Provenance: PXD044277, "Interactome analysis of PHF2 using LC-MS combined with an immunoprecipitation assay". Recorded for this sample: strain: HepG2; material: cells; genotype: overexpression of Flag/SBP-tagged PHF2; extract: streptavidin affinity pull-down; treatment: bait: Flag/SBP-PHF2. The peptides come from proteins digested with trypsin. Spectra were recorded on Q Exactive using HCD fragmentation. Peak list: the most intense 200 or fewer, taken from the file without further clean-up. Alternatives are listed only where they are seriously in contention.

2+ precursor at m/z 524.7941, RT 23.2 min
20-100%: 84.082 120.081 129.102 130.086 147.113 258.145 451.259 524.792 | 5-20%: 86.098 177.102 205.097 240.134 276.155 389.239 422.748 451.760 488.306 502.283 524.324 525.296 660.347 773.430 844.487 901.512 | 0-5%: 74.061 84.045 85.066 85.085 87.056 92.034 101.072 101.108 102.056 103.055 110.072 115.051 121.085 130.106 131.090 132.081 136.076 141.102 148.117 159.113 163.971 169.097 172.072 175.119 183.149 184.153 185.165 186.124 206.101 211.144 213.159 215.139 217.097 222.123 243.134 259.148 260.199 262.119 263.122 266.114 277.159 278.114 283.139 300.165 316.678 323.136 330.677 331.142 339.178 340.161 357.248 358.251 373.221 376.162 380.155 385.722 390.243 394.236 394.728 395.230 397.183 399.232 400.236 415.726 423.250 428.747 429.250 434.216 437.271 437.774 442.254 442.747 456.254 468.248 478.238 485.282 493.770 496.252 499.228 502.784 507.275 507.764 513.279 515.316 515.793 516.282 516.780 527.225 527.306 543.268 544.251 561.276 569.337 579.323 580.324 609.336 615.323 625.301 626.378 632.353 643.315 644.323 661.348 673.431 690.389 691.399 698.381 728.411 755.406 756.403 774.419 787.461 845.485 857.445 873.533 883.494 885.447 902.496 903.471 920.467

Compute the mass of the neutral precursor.
1047.574 Da [(m/z − 1.00728) × 2].

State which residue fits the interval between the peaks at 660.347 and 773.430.
Observed difference: 113.083. Matching residue: leucine or isoleucine (L/I). Residue mass: 113.084.

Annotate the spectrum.
147.113 is y1; 276.155 is y2; 389.239 is y3; 488.306 is y4; 787.461 is y6; 394.236 is y6²⁺; 844.487 is y7; 422.748 is y7²⁺; 901.512 is y8; 451.259 is y8²⁺; 205.097 is b2; 262.119 is b3; 376.162 is b4; 561.276 is b5; 660.347 is b6; 330.677 is b6²⁺; 773.430 is b7; 129.102 is y1-H2O; 130.086 is y1-NH3; 258.145 is y2-H2O; 385.722 is y6-NH3²⁺; 883.494 is y8-H2O; 442.254 is y8-H2O²⁺; 442.747 is y8-NH3²⁺; 543.268 is b5-H2O; 544.251 is b5-NH3; 643.315 is b6-NH3; 885.447 is b8-NH3; 177.102 is a2; 632.353 is a6; 516.282 is prec-NH3²⁺; 524.792 is prec²⁺; 115.051 is GG internal; 172.072 is GN internal; 185.165 is VI-CO internal; 213.159 is VI internal; 215.139 is IE-CO internal; 243.134 is IE internal; 300.165 is NK(cam) internal; 399.232 is NK(cam)V internal; 456.254 is GNK(cam)V internal; 84.045 is imm E-H2O; 84.082 is imm K-NH3; 86.098 is imm L/I; 87.056 is imm N; 101.108 is imm K; 102.056 is imm E; 120.081 is imm F; 85.085 is imm K-NH3 isotope; 121.085 is imm F isotope; 130.106 is y1-H2O isotope; 131.090 is y1-NH3 isotope; 148.117 is y1 isotope; 206.101 is b2 isotope; 259.148 is y2-H2O isotope; 263.122 is b3 isotope; 277.159 is y2 isotope; 390.243 is y3 isotope; 423.250 is y7²⁺ isotope; 451.760 is y8²⁺ isotope; 516.780 is prec-NH3²⁺ isotope; 525.296 is prec²⁺ isotope; 644.323 is b6-NH3 isotope; 661.348 is b6 isotope; 845.485 is y7 isotope

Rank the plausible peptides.
FGGNK(cam)VIEK
Chance of being right: 90%

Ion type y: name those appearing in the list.
y1, y2, y3, y4, y6, y7 and y8.

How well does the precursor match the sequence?
Theory gives m/z 524.7929; the error is then +2.2 ppm.

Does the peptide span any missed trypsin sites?
Zero missed sites.

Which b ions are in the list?
b2, b3, b4, b5, b6 and b7.